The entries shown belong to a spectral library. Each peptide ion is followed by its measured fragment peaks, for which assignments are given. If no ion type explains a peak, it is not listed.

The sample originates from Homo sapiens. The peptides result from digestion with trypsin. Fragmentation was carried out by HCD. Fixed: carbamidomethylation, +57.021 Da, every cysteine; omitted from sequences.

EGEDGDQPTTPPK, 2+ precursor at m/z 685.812
102.0556[0.12] (a1)
129.1028[0.03] (y1-H2O)
147.1137[0.10] (y1)
169.0614[0.09] (b2-H2O)
187.0723[0.09] (b2)
244.1664[0.26] (y2)
245.0770[0.03] (ED internal)
298.1047[0.10] (b3-H2O)
323.2098[0.03] (y3-H2O)
341.2198[1.00] (y3)
413.1306[0.07] (b4-H2O)
416.1433[0.03] (DGDQ internal)
428.2175[0.02] (QPTT internal)
442.2680[0.09] (y4)
470.1561[0.07] (b5-H2O)
585.1814[0.08] (b6-H2O)
640.3677[0.39] (y6)
713.2398[0.08] (b7-H2O)
731.2464[0.02] (b7)
751.3984[0.07] (y7-NH3)
768.4218[0.06] (y7)
883.4520[0.09] (y8)
940.4791[0.13] (y9)
1055.5056[0.16] (y10)
ID confidence: 99%

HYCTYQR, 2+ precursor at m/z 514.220
101.0712[0.09] (Q immonium)
110.0713[1.00] (H immonium)
112.0870[0.04] (R-NH3 immonium)
136.0755[0.30] (Y immonium)
158.0921[0.04] (y1-NH3)
175.1186[0.24] (y1)
273.1338[0.37] (a2)
286.1503[0.05] (y2-NH3)
301.1287[0.25] (b2)
466.2397[0.04] (y3)
505.2161[0.04] (precursor-H2O²⁺)
567.2870[0.10] (y4)
710.2924[0.04] (y5-NH3)
727.3173[0.58] (y5)
890.3802[0.66] (y6)
ID confidence: 90%

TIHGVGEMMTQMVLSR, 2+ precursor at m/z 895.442
110.0711[0.23] (H immonium)
187.1440[0.05] (a2)
195.0865[0.14] (HG internal)
230.1126[0.07] (TQ internal)
262.1499[0.05] (y2)
294.1528[0.08] (HGV internal)
334.1861[0.06] (b3-H2O)
352.1958[0.42] (b3)
375.2322[0.04] (y3)
409.2156[0.21] (b4)
490.2736[0.05] (b5-H2O)
508.2862[0.18] (b5)
605.3427[0.07] (y5)
694.3547[0.06] (b7)
779.3595[0.08] (y14-H2O²⁺)
788.3708[1.00] (y14²⁺)
965.4764[0.12] (y8)
1096.5264[0.18] (y9)
1282.5854[0.74] (y11)
1381.6594[0.20] (y12)
1438.6755[0.54] (y13)
1575.7295[0.06] (y14)
ID confidence: 90%